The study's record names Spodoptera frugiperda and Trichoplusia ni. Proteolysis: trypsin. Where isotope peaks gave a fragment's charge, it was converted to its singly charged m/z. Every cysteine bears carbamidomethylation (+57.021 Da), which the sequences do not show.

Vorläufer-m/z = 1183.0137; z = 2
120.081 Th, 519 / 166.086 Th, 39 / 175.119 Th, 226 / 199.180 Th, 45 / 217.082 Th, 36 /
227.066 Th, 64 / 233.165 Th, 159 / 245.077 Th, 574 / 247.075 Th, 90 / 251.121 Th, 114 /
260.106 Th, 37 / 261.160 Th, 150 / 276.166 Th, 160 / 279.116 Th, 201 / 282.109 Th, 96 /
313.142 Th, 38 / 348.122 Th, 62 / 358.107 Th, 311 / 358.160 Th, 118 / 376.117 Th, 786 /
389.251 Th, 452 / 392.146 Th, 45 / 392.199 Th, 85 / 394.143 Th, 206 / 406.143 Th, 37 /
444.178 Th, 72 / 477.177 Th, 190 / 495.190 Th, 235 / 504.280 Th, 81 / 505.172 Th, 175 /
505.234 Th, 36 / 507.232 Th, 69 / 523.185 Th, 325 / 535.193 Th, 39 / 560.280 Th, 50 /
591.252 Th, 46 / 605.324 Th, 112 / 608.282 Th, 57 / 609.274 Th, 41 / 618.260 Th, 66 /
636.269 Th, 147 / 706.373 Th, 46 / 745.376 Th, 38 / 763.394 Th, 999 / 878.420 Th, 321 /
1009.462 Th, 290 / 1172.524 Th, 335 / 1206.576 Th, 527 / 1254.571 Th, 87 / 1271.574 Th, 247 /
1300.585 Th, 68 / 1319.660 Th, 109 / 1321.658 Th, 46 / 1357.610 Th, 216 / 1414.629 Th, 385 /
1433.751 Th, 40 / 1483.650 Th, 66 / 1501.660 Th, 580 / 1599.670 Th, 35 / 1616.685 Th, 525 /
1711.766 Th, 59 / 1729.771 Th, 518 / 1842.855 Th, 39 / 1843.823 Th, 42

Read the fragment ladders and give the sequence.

The neutral mass of the precursor (m/z 1183.0137, 2+) is 2364.013 Da.

y ions, from the C-terminus, starting at water plus a proton (19.018):
y1 175.119: +156.101 = R
y2 276.166: +101.047 = T
y3 389.251: +113.085 = L/I
y4 504.280: +115.029 = D
y5 605.324: +101.044 = T
y6 706.373: +101.049 = T
y7 763.394: +57.021 = G
y8 878.420: +115.026 = D
y9 1009.462: +131.042 = M
y10 1172.524: +163.062 = Y
y11 1300.585: +128.061 = Q
y12 1357.610: +57.025 = G
y13 1414.629: +57.019 = G
y14 1501.660: +87.031 = S
y15 1616.685: +115.025 = D
y16 1729.771: +113.086 = L/I
y17 1842.855: +113.084 = L/I
Intact peptide (MH+) less the final y ion: 522.17 = a stretch that the mass alone does not identify

b ions: N-terminus first, starting mass one proton (1.007):
b2 245.077: +244.070 = a gap, perhaps D + E, or M(+15.99) + P
b3 376.117: +131.040 = M
b4 523.185: +147.068 = F
b5 636.269: +113.084 = L/I

That gives (244.070 Da)MFLLDSGGQYMDGTTDLTR; these steps do not settle the rest. L = Leu or Ile.

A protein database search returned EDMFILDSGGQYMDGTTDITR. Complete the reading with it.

244.070 = ED (calculated 244.070)
The peptide's calculated mass is 2364.025 Da.

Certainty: 90%
Ion assignments: 120.08 = Imm-F; 175.12 = y1+; 217.08 = a2+; 227.07 = b2-H2O+; 233.17 = internal FI-CO; 245.08 = b2+; 247.08 = internal DM; 251.12 = internal MF-CO; 261.16 = internal FI; 276.17 = y2+; 279.12 = internal MF; 348.12 = a3+; 358.11 = b3-H2O+; 376.12 = b3+; 389.25 = y3+; 392.20 = internal MFI; 394.14 = internal DMF; 495.19 = a4+; 504.28 = y4+; 505.17 = b4-H2O+; 523.19 = b4+; 605.32 = y5+; 618.26 = b5-H2O+; 636.27 = b5+; 706.37 = y6+; 763.39 = y7+; 878.42 = y8+; 1009.46 = y9+; 1172.52 = y10+; 1300.59 = y11+; 1357.61 = y12+; 1414.63 = y13+; 1483.65 = y14-H2O+; 1501.66 = y14+; 1599.67 = y15-NH3+; 1616.69 = y15+; 1711.77 = y16-H2O+; 1729.77 = y16+; 1842.86 = y17+